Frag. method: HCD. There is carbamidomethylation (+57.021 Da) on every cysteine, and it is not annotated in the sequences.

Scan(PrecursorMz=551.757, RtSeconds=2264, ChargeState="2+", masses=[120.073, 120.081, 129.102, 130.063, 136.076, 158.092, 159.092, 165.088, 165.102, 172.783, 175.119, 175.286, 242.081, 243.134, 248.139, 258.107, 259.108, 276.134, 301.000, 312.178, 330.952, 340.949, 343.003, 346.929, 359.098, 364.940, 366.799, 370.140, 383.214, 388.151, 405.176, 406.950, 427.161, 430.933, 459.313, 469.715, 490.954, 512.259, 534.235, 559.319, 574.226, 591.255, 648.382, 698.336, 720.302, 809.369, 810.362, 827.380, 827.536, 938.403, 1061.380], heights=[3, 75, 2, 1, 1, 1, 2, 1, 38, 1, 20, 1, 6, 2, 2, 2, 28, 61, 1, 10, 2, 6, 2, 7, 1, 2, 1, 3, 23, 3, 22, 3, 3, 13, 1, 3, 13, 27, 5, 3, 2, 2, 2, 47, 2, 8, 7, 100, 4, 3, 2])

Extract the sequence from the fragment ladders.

The precursor at m/z 551.757 with charge 2+ has a neutral mass of 1101.499 Da.

Starting from water plus a proton (19.018), the y series reads from the C-terminus:
y1 175.119: +156.101 = R
y2 312.178: +137.059 = H
y3 383.214: +71.036 = A
y4 512.259: +129.045 = E
y5 698.336: +186.077 = W
y6 827.380: +129.044 = E
Step from the final y ion to the whole peptide (MH+): 275.13 = a gap that may be F + Q, or K + M(+15.99) (this step gives no order)

We read the b series from the N-terminus, starting from a proton (1.007):
b2 276.134: +275.127 = a gap that may be F + Q, or K + M(+15.99) (this step gives no order)
b3 405.176: +129.042 = E
b4 591.255: +186.079 = W
b5 720.302: +129.047 = E
Going from the last b ion to the whole peptide (MH+ minus water): 364.19 = a gap, left open

From these steps alone: (275.127 Da)EWEAHR.

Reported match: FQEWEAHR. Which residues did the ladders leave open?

FQ accounts for the 275.127 gap (calc. 275.127).
The peptide's calculated mass is 1101.499 Da.

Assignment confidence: 99%
Explained peaks: [(120.081, "immonium F"), (158.092, "y1-NH3+"), (159.092, "immonium W"), (175.119, "y1+"), (248.139, "a2+"), (258.107, "QE internal"), (259.108, "b2-NH3+"), (276.134, "b2+"), (312.178, "y2+"), (383.214, "y3+"), (388.151, "b3-NH3+"), (405.176, "b3+"), (512.259, "y4+"), (574.226, "b4-NH3+"), (591.255, "b4+"), (698.336, "y5+"), (720.302, "b5+"), (809.369, "y6-H2O+"), (827.380, "y6+"), (938.403, "y7-NH3+")]